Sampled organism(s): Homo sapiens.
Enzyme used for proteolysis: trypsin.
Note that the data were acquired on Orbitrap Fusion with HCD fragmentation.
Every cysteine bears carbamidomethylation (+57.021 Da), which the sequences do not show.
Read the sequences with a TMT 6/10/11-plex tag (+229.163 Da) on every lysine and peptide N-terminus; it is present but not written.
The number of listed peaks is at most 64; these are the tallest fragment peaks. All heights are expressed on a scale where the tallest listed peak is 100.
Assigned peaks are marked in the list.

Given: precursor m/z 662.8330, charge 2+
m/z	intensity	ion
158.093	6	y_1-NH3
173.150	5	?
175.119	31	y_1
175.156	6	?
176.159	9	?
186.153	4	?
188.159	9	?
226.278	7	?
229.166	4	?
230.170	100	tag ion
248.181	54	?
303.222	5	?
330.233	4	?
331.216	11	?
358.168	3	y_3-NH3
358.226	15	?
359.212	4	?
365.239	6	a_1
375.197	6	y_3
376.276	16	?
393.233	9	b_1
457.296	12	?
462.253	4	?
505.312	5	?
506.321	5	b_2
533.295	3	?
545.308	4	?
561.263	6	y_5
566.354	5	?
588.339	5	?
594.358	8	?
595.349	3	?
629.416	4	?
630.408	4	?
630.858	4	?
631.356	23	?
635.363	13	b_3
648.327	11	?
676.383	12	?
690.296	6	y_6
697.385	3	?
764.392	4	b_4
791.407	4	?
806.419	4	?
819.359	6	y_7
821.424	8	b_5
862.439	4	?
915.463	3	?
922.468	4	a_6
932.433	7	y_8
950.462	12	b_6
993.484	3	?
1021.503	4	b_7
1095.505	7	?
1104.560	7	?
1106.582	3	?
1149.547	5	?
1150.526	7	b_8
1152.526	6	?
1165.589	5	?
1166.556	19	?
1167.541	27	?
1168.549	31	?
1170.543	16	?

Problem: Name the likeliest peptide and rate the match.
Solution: YLEEGEAER
Conf.: 0.99

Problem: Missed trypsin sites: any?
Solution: None were missed.